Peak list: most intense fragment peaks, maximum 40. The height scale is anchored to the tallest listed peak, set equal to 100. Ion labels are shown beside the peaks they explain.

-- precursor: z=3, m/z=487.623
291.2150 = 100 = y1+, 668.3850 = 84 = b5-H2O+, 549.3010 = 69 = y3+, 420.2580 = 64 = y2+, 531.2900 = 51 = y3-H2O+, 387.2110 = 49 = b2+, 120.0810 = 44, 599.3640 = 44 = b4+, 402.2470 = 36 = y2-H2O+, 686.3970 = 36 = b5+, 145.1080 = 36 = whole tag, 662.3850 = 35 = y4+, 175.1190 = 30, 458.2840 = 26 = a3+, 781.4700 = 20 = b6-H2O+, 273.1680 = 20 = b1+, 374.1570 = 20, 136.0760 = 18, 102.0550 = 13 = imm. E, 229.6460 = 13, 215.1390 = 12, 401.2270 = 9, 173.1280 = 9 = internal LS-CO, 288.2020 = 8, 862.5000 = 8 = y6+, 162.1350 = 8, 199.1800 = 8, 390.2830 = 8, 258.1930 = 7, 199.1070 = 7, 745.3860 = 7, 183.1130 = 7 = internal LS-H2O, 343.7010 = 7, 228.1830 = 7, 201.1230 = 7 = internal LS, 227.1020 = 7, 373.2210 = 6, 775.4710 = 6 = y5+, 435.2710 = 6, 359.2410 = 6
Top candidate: (itraq4)-QNVLSLLEEK(itraq4)
Probability correct: 99%
PTMs: an iTRAQ 4-plex tag on the N-terminus and an iTRAQ 4-plex tag on K10
Formula: C59[13C]6H113N15[15N]2O20
Calculated mass: 1459.8490 Da
Share of listed intensity explained: 75%
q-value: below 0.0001
Source protein: Fibronectin type 3 and ankyrin repeat domains 1 protein (Fank1, Q9DAM9)
Residues: 324-333
Precursor neutral mass: 1459.847 Da
Stretches of unproven order: V3-L4

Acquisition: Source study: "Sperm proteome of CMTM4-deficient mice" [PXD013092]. Species: Mus musculus. Conditions of this sample: material: sperm; itraq mix: Cmtm4 knockout and wild type. The enzyme used for digestion was trypsin. The mass spectrometer was Q Exactive.